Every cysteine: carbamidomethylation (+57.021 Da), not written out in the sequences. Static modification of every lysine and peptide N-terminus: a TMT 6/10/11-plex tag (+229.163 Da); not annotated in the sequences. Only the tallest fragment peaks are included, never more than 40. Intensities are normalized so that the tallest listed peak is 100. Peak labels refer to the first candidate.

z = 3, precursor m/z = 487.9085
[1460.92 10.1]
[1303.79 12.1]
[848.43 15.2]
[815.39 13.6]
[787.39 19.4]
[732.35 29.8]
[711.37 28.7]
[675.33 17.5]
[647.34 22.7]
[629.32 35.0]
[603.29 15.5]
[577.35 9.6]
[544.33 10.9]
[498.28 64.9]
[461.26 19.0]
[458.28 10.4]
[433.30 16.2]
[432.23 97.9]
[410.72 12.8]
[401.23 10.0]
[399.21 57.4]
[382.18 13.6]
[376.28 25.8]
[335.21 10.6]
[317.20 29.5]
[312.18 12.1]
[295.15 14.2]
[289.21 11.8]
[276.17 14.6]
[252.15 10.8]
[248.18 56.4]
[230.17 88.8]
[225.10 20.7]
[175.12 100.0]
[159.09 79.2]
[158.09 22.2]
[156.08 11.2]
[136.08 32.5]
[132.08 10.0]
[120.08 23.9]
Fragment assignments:
ion	m/z
y1	175.12
y2	312.18
y3	399.21
y4	498.28
y5	629.32
y7	787.39
b1	317.20
b2	432.23
b4	675.33
b5	732.35
y1-NH3	158.09
y2-NH3	295.15
y3-NH3	382.18
b6-H2O	815.39
a1	289.21
a3	461.26
a4	647.34
int(SH)	225.10
Imm-W	159.09
tag ion	230.17
Possible identities:
1. SN[+0.9840]GWGTMVSHR, probability 0.99
Modified residues: deamidation on N2 | Theoretical neutral mass: 1460.7033 Da | Share of listed intensity explained: 69% | Backbone bonds with an ion: 9 of 10 | Residues the ladder does not order: G3-W4

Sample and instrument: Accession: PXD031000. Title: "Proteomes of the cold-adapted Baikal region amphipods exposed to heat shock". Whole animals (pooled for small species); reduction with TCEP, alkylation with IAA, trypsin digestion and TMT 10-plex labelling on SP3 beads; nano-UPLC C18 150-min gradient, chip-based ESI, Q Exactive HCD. Experimental condition: organism: Eulimnogammarus verrucosus; material: whole body; mixed conditions: heat shock (24.6 °C, 24 h), control 6 °C before and after exposition, pooled reference. Digestion enzyme: trypsin. Instrument for these spectra: Q Exactive. These are deconvoluted peaks, so an ion of higher charge, the precursor included, can appear at its 1+ m/z.